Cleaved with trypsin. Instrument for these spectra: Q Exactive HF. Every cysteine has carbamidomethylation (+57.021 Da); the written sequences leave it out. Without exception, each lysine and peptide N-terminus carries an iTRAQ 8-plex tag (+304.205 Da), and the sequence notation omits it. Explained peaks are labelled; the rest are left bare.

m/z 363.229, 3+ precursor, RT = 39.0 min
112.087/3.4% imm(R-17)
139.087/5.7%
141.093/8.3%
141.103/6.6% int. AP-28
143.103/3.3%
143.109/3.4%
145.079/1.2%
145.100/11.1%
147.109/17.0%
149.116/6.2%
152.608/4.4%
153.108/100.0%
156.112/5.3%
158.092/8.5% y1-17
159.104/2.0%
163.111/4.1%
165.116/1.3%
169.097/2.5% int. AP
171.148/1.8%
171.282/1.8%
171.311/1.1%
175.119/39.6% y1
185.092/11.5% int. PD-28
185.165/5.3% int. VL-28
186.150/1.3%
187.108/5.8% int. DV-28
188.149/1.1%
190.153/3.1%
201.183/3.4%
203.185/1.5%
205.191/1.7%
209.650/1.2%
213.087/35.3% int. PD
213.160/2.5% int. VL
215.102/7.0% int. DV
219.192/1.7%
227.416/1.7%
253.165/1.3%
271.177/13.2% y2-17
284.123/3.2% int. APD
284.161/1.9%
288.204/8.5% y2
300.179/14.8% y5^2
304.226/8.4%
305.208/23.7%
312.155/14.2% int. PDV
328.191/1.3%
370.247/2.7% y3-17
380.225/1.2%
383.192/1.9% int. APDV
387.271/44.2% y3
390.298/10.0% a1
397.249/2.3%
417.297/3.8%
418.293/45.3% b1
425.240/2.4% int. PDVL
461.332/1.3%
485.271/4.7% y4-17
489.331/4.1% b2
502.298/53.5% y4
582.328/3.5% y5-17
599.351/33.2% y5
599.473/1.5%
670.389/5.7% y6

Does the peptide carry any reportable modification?
No.

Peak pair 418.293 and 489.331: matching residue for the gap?
A gap of 71.038 fits alanine (A), residue mass 71.037.

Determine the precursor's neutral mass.
In daltons, 1086.665, from (m/z − 1.00728) × 3.

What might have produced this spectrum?
IAPDVLR [high, 99%]

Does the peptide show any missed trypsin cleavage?
None present.

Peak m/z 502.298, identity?
m/z 502.298, ion y4, the last 4 residues (DVLR), charge 1+.

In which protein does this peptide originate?
AP-3 complex subunit beta (AP3B2, A0A8C2Y403), residues 630 to 636; number of other genes with the same peptide: 1.

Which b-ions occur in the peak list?
b1 and b2.